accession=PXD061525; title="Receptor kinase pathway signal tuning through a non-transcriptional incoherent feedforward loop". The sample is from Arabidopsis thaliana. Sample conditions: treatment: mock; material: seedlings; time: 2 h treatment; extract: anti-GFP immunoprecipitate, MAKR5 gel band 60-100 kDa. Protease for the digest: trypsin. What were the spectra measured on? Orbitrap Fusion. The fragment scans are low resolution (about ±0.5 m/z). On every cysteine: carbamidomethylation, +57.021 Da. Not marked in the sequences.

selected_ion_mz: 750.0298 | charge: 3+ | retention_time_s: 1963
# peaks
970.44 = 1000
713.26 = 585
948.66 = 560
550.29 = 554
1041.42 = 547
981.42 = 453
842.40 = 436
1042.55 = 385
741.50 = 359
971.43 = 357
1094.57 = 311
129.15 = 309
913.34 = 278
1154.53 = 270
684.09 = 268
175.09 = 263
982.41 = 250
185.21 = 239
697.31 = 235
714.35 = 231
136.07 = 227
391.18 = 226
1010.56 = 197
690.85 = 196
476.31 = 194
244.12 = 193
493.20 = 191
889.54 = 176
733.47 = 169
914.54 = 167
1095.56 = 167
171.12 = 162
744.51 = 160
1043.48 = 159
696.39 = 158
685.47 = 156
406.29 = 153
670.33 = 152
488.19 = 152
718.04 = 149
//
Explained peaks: 175.09 y1+, 406.29 y4+, 493.20 y5+, 550.29 y6+, 713.26 y7+, 842.40 y8+, 913.34 y9+, 970.44 y10+, 1041.42 y11+, 1154.53 y12+, 690.85 y14++, 741.50 y15++, 981.42 b9+, 1094.57 b10+, 244.12 y2-H2O+, 136.07 Y immonium, 714.35 y7+ isotope, 971.43 y10+ isotope, 982.41 b9+ isotope, 1042.55 y11+ isotope, 1095.56 b10+ isotope
Putative peptide: YKSSGEDTIILAGAEYGSGSSR (high)
PTMs: none
Molecular formula: C95H150N26O37
Matched intensity: 65%
Bond coverage: 13 of 21
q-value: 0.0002
Observed mass: 2247.068 Da
Stretches of unproven order: Y1-D7, G19-S21